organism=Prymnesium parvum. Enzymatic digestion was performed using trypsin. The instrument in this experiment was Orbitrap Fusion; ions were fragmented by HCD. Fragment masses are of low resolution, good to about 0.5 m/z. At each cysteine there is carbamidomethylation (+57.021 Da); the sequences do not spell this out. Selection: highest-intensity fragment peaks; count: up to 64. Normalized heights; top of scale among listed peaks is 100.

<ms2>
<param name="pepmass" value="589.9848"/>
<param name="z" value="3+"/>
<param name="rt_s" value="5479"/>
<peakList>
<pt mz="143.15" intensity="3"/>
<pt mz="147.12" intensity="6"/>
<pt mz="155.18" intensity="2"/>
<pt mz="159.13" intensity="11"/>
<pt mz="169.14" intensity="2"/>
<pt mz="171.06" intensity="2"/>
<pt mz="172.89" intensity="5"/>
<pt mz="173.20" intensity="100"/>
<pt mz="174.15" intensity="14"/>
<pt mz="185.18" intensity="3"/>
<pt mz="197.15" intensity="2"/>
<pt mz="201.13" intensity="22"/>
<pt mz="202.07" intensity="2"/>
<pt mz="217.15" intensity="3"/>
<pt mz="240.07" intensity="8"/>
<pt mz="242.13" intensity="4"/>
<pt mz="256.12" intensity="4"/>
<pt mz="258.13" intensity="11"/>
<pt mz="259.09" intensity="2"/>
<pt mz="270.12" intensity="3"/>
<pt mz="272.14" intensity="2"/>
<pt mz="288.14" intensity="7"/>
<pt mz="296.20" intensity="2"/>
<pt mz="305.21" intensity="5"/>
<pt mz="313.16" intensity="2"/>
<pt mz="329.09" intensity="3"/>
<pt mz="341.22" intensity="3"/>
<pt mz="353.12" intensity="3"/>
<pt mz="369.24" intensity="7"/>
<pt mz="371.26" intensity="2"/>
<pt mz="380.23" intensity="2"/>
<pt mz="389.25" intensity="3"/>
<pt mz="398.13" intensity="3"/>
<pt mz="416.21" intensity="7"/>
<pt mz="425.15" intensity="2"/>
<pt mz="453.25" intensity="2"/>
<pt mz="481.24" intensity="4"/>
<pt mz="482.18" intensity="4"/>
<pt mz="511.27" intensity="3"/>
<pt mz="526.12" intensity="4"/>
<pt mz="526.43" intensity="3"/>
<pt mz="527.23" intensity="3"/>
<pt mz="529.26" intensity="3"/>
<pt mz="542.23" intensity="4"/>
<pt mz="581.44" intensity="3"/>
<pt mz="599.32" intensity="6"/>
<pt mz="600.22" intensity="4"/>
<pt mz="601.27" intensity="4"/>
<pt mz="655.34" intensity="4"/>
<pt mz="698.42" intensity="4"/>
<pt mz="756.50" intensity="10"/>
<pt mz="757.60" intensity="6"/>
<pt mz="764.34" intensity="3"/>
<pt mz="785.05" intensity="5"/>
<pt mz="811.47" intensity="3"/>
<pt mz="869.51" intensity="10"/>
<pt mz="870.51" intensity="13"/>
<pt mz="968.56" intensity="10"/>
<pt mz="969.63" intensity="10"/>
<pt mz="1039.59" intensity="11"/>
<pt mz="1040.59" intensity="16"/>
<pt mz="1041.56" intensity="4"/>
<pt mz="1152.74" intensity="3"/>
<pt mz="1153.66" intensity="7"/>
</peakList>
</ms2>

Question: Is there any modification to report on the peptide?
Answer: No modifications to list.

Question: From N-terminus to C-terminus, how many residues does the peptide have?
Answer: Length: 16 residues.

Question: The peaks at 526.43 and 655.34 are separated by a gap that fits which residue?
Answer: Observed difference: 128.91. Matching residue: glutamate (E). Residue mass: 129.04.

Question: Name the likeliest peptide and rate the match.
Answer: TVSAEQLAVLTEHLEK
Confidence in the match: confident, 99%
Not ruled out: none close

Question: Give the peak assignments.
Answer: 147.12 y1, 173.20 a2, 201.13 b2, 258.13 y2-H2O, 270.12 b3-H2O, 288.14 b3, 341.22 b4-H2O, 371.26 y3-H2O, 389.25 y3, 526.43 y4, 599.32 b6-NH3, 655.34 y5, 756.50 y6, 757.60 y6 iso1, 811.47 b15^2, 869.51 y7, 968.56 y8, 1039.59 y9, 1152.74 y10

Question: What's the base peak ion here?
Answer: The peak at m/z 173.20 belongs to a2, i.e. the first 2 residues (TV), charge 1+, minus CO.